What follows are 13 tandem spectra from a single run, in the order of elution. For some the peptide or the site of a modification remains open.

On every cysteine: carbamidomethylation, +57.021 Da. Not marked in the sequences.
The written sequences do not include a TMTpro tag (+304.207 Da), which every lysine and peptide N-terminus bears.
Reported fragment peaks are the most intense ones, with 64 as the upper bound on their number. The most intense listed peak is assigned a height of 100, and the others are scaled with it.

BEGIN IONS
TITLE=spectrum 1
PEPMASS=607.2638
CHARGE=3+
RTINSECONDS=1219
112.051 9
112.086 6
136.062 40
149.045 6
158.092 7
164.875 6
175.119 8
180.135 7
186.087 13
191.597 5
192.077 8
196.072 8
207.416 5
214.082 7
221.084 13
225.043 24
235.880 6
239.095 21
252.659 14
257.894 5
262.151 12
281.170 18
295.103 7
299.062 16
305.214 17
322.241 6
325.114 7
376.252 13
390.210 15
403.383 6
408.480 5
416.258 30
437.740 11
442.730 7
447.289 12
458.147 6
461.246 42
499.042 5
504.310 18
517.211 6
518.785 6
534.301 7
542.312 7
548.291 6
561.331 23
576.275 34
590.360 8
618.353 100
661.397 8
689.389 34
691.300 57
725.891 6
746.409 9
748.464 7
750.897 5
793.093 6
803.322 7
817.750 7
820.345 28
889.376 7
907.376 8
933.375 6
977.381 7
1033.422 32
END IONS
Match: AAGGGAGS[Phospho]SEDDAQSR [85%] or AAGGGAGSS[Phospho]EDDAQSR [10%]
The fragments leave the site open.
Precursor mass error: -0.6 ppm
Fragment matches (best match): y_1 at 175.119, y_2 at 262.151, y_3 at 390.210, y_4 at 461.246, y_5 at 576.275, y_6 at 691.300, y_7 at 820.345, y_8 at 907.376, b_1 at 376.252, b_2 at 447.289, b_3 at 504.310, b_4 at 561.331, b_5 at 618.353, b_6 at 689.389, b_7 at 746.409, y_1-NH3 at 158.092, y_7-NH3 at 803.322, y_10-H3PO4 at 1033.422, y_10-H3PO4^2+ at 517.211, a_5 at 590.360, a_6 at 661.397, internal AGG at 186.087, Imm-R-NH3 at 112.086, cleaved tag at 305.214

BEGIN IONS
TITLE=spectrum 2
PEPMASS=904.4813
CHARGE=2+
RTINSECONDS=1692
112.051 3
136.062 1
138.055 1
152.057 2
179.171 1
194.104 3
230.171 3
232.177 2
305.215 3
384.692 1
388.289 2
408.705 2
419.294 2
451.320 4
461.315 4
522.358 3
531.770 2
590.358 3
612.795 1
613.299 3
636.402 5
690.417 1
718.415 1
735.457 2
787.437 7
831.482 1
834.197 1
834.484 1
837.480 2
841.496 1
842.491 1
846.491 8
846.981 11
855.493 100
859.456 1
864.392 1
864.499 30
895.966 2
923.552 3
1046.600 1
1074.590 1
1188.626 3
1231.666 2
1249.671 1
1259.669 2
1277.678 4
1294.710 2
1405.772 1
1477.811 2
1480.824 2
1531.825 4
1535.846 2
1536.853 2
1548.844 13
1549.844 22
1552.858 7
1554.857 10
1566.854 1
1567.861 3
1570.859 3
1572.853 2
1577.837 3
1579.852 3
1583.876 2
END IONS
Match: REQS[Phospho]STVNAK [95%]
Precursor mass error: -0.3 ppm
Fragment matches: y_1 at 451.320, y_2 at 522.358, y_3 at 636.402, y_6 at 923.552, b_1 at 461.315, b_2 at 590.358, b_3 at 718.415, y_9-H3PO4 at 1249.671, b_4-H3PO4 at 787.437, b_7-H3PO4 at 1074.590, b_8-H3PO4 at 1188.626, b_9-H3PO4 at 1259.669, a_3 at 690.417, precursor-H3PO4^2+ at 855.493, precursor-NH3^2+ at 895.966, cleaved tag at 305.215

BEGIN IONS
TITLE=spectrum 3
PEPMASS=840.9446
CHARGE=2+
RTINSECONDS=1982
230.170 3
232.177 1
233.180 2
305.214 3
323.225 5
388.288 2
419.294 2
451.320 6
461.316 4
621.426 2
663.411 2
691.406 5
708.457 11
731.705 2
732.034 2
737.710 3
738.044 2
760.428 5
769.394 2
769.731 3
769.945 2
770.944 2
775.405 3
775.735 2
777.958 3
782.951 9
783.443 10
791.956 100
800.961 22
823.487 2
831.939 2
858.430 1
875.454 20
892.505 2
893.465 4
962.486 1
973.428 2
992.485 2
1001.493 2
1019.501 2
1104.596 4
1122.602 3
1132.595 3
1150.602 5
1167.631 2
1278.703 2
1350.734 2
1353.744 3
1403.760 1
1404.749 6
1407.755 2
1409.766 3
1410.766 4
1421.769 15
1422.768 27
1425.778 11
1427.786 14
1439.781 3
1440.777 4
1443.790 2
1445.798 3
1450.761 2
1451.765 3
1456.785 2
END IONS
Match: RTES[Phospho]DSGLK [98%]
Precursor mass error: +0.3 ppm
Fragment matches: y_1 at 451.320, y_3 at 621.426, y_4 at 708.457, y_5 at 823.487, b_1 at 461.316, b_3 at 691.406, b_5 at 973.428, y_6-H3PO4 at 892.505, y_8-H3PO4 at 1122.602, b_4-H3PO4 at 760.428, b_5-H3PO4 at 875.454, b_6-H3PO4 at 962.486, b_7-H3PO4 at 1019.501, b_8-H3PO4 at 1132.595, a_3 at 663.411, precursor-H3PO4^2+ at 791.956, precursor-H2O^2+ at 831.939, cleaved tag at 305.214

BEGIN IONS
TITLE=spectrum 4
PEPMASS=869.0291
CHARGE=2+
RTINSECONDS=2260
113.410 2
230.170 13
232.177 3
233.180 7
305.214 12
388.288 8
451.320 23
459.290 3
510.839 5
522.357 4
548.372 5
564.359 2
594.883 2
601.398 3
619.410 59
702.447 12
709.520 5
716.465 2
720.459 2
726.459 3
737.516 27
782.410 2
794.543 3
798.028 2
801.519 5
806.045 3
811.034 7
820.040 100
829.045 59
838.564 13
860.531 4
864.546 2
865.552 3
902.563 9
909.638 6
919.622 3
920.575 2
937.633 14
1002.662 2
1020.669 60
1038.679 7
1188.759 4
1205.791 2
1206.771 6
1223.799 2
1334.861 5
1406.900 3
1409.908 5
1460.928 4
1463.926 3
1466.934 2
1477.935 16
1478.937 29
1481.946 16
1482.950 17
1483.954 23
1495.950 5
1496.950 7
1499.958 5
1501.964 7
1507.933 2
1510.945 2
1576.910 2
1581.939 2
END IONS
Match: KTVT[Phospho]PAK [99%]
Precursor mass error: +1.0 ppm
Fragment matches: y_1 at 451.320, y_2 at 522.357, y_3 at 619.410, b_1 at 737.516, b_2 at 838.564, b_3 at 937.633, y_3-H2O at 601.398, y_4-H3PO4 at 702.447, y_4-H2O at 782.410, y_5-H3PO4 at 801.519, y_6-H3PO4 at 902.563, b_3-H2O at 919.622, b_4-H3PO4 at 1020.669, b_4-H3PO4^2+ at 510.839, b_6-H3PO4 at 1188.759, b_6-H3PO4^2+ at 594.883, a_1 at 709.520, a_3 at 909.638, precursor-H3PO4^2+ at 820.040, cleaved tag at 305.214

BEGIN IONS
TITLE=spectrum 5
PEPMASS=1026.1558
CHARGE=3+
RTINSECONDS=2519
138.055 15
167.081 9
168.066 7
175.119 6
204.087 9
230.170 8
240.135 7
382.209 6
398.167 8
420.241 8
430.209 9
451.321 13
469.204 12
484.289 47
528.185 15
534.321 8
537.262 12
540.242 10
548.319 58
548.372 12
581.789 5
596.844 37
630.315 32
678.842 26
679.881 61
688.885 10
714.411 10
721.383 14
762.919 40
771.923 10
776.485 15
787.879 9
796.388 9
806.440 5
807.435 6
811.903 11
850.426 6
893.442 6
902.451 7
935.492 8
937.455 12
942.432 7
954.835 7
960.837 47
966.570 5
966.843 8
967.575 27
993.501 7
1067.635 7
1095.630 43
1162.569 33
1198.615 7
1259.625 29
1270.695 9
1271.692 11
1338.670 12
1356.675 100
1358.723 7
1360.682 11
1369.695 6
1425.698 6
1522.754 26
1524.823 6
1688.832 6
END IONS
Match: DKDQPPS[Phospho]PS[Phospho]PPPQSEALSSTSR [99%]
Precursor mass error: +0.2 ppm
Fragment matches: y_1 at 175.119, y_5 at 537.262, y_7 at 721.383, y_8 at 850.426, y_9 at 937.455, y_11 at 1162.569, y_11^2+ at 581.789, y_12 at 1259.625, y_12^2+ at 630.315, y_13 at 1356.675, y_13^2+ at 678.842, b_1 at 420.241, b_3 at 967.575, b_3^2+ at 484.289, b_4 at 1095.630, b_4^2+ at 548.319, b_5^2+ at 596.844, y_13-H2O at 1338.670, y_14-H3PO4 at 1425.698, y_15-H3PO4 at 1522.754, y_18-H3PO4^2+ at 942.432, b_7-H3PO4^2+ at 679.881, b_9-H3PO4^2+ at 811.903, a_4 at 1067.635, precursor-H3PO4^3+ at 993.501

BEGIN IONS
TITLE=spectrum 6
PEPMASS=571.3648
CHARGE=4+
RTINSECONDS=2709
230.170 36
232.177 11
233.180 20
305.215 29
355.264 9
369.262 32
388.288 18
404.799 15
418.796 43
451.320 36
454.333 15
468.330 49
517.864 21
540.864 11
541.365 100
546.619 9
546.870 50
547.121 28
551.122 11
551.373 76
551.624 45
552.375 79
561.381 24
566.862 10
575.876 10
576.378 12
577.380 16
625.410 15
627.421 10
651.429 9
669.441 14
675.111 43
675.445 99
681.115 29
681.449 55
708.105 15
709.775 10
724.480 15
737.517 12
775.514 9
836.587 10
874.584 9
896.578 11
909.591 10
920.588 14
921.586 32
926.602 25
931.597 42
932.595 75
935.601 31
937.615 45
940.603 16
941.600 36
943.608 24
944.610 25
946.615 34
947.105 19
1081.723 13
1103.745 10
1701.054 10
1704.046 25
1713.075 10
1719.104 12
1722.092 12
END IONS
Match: KVVVS[Phospho]PTKK [99%]
Precursor mass error: +0.9 ppm
Fragment matches: y_1 at 451.320, y_4 at 1081.723, y_4^2+ at 541.365, b_1 at 737.517, b_1^2+ at 369.262, b_2 at 836.587, b_2^2+ at 418.796, b_3^2+ at 468.330, b_4^2+ at 517.864, y_5-H3PO4^2+ at 575.876, y_6-H3PO4^2+ at 625.410, y_8-H3PO4^2+ at 724.480, b_5-H3PO4 at 1103.745, b_5-H3PO4^2+ at 552.375, b_7-H3PO4^2+ at 651.429, precursor-H3PO4^4+ at 546.870, precursor-H2O^4+ at 566.862, cleaved tag at 305.215, precursor-H3PO4^4+ 13C at 547.121, y_5-H3PO4^2+ 13C at 576.378

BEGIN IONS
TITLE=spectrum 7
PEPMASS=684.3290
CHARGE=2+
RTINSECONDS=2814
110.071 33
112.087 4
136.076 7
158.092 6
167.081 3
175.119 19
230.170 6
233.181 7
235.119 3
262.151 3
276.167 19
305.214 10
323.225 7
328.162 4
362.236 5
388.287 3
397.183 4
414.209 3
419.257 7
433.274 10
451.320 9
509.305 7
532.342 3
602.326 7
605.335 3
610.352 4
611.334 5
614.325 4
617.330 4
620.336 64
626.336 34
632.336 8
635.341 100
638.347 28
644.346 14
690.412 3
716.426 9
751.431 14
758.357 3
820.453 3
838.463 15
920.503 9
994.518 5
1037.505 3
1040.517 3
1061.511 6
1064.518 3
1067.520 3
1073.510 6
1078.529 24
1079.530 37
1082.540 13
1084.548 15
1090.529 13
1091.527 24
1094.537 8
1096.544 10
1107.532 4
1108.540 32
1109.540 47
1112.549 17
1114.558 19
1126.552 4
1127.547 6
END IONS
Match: GFELSSS[Phospho]TR [80%] or GFELSS[Phospho]STR [15%]
The fragments leave the site open.
Fragment matches (best match): y_1 at 175.119, y_2 at 276.167, b_1 at 362.236, b_2 at 509.305, b_3 at 638.347, b_4 at 751.431, b_5 at 838.463, y_1-NH3 at 158.092, y_6-H3PO4 at 632.336, b_3-H2O at 620.336, b_5-H2O at 820.453, b_7-H3PO4 at 994.518, a_3 at 610.352, precursor-H3PO4^2+ at 635.341, Imm-R-NH3 at 112.087, cleaved tag at 305.214

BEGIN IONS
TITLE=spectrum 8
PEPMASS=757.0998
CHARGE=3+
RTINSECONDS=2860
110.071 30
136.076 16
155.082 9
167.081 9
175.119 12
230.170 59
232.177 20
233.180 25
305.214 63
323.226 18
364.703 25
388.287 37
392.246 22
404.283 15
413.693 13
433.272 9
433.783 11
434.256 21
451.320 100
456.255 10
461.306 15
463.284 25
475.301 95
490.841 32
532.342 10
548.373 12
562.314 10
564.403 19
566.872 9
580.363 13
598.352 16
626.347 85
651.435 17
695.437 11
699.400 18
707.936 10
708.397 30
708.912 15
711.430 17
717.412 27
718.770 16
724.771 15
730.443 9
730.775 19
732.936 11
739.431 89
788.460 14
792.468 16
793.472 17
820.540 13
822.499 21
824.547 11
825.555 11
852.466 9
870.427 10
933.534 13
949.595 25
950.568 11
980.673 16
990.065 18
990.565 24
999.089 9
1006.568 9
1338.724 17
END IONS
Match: SAYLPGQTS[Phospho]PKK [90%] or SAYLPGQT[Phospho]SPKK [10%]
The fragments leave the site open.
Precursor mass error: +3.3 ppm
Fragment matches (best match): y_1 at 451.320, y_3 at 980.673, y_3^2+ at 490.841, b_1 at 392.246, b_2 at 463.284, b_3 at 626.347, b_4 at 739.431, y_7-H2O^2+ at 708.397, a_3 at 598.352, Imm-Y at 136.076, cleaved tag at 305.214

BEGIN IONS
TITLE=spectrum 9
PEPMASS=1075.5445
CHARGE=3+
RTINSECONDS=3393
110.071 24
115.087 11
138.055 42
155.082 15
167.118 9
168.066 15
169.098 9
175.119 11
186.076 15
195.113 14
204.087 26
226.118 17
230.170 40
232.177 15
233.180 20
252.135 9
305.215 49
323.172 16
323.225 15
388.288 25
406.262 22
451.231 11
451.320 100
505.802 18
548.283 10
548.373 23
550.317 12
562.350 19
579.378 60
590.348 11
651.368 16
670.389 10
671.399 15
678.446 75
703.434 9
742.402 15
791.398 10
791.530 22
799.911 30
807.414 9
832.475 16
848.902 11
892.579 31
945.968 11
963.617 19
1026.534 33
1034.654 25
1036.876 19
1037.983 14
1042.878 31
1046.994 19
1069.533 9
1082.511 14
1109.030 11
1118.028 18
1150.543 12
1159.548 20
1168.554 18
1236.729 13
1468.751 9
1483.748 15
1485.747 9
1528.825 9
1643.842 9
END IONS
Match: TGSTS[Phospho]SKEDDYESDAATIVQK [55%] or TGSTSS[Phospho]KEDDYESDAATIVQK [35%]
The fragments leave the site open.
Fragment matches (best match): y_1 at 451.320, y_2 at 579.378, y_3 at 678.446, y_4 at 791.530, y_5 at 892.579, y_6 at 963.617, y_7 at 1034.654, y_11 at 1528.825, y_12 at 1643.842, b_1 at 406.262, b_3 at 550.317, b_4 at 651.368, b_10^2+ at 848.902, y_2-NH3 at 562.350, b_6-H3PO4 at 807.414, b_9-H3PO4^2+ at 742.402, b_10-H3PO4^2+ at 799.911, b_12-H3PO4^2+ at 945.968, b_14-H3PO4^2+ at 1046.994, b_15-H3PO4^2+ at 1082.511, b_16-H3PO4^2+ at 1118.028, b_17-H3PO4^2+ at 1168.554, precursor-H3PO4^3+ at 1042.878, precursor-H2O^3+ at 1069.533, cleaved tag at 305.215

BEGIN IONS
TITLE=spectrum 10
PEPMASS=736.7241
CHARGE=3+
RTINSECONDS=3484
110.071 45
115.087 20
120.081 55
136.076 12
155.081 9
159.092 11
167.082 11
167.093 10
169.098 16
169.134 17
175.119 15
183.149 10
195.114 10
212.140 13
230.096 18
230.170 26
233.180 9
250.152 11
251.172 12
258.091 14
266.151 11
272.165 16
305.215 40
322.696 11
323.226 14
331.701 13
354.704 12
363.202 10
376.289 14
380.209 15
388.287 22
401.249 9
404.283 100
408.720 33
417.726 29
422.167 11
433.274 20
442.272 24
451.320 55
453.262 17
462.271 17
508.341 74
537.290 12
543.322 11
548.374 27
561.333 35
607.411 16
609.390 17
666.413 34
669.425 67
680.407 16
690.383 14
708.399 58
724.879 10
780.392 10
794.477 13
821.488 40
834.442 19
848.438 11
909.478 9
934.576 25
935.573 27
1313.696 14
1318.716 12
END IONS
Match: QQFILTS[Phospho]PDGAGTGK [80%] or QQFILT[Phospho]SPDGAGTGK [20%]
The fragments leave the site open.
Fragment matches (best match): y_1 at 451.320, y_2 at 508.341, y_3 at 609.390, y_4 at 666.413, y_6 at 794.477, b_1 at 433.274, b_2 at 561.333, b_3 at 708.399, b_4 at 821.488, b_5 at 934.576, b_2-H2O at 543.322, b_3-H2O at 690.383, a_3 at 680.407, Imm-F at 120.081, cleaved tag at 305.215, b_5 13C at 935.573

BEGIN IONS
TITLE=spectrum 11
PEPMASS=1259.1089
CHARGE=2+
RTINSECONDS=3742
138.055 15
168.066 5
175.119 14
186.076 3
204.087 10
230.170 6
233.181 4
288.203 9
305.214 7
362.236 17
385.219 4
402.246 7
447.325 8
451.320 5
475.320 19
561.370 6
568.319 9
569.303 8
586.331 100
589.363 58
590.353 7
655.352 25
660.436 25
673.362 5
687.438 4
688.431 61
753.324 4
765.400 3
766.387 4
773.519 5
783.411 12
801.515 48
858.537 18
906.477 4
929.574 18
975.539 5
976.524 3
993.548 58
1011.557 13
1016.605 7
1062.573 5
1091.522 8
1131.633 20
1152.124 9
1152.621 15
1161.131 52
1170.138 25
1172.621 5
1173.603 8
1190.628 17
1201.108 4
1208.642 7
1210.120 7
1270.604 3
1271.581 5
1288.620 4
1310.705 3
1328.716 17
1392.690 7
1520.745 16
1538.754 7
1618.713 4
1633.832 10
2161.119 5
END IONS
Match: GLNVIGASDQS[Phospho]PLQS[Phospho]PSNLR [99%]
Precursor mass error: +1.4 ppm
Fragment matches: y_1 at 175.119, y_2 at 288.203, y_3 at 402.246, y_5 at 586.331, y_6 at 753.324, y_9 at 1091.522, b_1 at 362.236, b_2 at 475.320, b_3 at 589.363, b_4 at 688.431, b_5 at 801.515, b_6 at 858.537, b_7 at 929.574, b_8 at 1016.605, b_9 at 1131.633, y_3-NH3 at 385.219, y_5-H2O at 568.319, y_5-NH3 at 569.303, y_6-H3PO4 at 655.352, y_7-H3PO4 at 783.411, y_9-H3PO4 at 993.548, y_15-H3PO4 at 1618.713, b_11-H3PO4 at 1328.716, a_2 at 447.325, a_3 at 561.370, a_4 at 660.436, a_5 at 773.519, precursor-H3PO4^2+ at 1210.120, cleaved tag at 305.214

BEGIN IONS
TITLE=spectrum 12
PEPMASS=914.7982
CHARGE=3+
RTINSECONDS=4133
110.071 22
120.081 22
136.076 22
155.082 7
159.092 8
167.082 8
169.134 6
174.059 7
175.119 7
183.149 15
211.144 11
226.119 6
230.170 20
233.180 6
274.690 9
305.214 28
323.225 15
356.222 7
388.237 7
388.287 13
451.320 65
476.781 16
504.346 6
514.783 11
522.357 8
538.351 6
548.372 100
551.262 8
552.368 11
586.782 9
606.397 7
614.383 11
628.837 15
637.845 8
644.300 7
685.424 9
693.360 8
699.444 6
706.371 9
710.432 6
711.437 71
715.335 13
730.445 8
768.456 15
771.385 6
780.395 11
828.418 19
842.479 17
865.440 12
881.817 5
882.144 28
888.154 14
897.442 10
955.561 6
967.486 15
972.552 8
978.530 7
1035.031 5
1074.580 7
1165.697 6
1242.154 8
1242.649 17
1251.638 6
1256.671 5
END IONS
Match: ST[Phospho]AALSGEAASCSPIIMPYK [50%] or S[Phospho]TAALSGEAASCSPIIMPYK [45%]
The fragments leave the site open.
Fragment matches (best match): y_1 at 451.320, y_2 at 614.383, y_3 at 711.437, y_3^2+ at 356.222, y_4 at 842.479, y_5 at 955.561, y_7 at 1165.697, b_3 at 644.300, b_4 at 715.335, b_5 at 828.418, b_5-H3PO4 at 730.445, b_6-H2O at 897.442, b_9-H3PO4 at 1074.580, precursor-H3PO4^3+ at 882.144, Imm-Y at 136.076, cleaved tag at 305.214

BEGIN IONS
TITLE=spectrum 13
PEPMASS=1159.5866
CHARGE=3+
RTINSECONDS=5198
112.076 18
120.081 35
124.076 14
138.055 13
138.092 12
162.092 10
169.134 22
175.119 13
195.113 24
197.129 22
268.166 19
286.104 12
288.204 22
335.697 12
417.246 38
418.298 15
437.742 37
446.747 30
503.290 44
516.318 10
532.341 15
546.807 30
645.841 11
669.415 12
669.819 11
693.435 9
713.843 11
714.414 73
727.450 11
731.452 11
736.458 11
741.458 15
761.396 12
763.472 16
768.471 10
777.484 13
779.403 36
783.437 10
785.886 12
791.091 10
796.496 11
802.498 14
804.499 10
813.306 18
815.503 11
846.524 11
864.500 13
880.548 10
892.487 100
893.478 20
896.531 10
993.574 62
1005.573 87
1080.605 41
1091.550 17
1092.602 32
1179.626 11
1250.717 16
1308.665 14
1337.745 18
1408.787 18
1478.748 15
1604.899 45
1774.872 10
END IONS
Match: LNCSLLSSESTFMPVASGLSPLS[Phospho]PTVELR [99%]
Precursor mass error: +2.2 ppm
Fragment matches: y_1 at 175.119, y_2 at 288.204, y_3 at 417.246, y_4 at 516.318, y_6 at 714.414, y_9 at 1091.550, b_1 at 418.298, b_2 at 532.341, b_4 at 779.403, b_5 at 892.487, b_6 at 1005.573, b_7 at 1092.602, b_8 at 1179.626, b_13 at 1774.872, y_7-H3PO4 at 783.437, y_9-H3PO4 at 993.574, y_10-H3PO4 at 1080.605, y_12-H3PO4 at 1250.717, y_13-H3PO4 at 1337.745, y_14-H3PO4 at 1408.787, y_16-H3PO4 at 1604.899, b_4-H2O at 761.396, b_11-H2O at 1478.748, internal PV-CO at 169.134, internal PV at 197.129, internal PVA at 268.166, Imm-F at 120.081

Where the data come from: The sample was taken from Homo sapiens. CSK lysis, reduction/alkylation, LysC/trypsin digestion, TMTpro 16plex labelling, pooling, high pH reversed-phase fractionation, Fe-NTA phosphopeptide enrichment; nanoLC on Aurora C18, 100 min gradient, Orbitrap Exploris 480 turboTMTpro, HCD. The sample: strain: HEC-50B; material: cells; time: 12 days culture; extract: phosphopeptides (Fe-NTA enrichment); mixed conditions: wild type and MAPK14 knockout, 2D monolayer and 3D spheroid; fraction: 2. Protease: trypsin. Peptides were fragmented with HCD and the spectra were recorded on Orbitrap Exploris 480.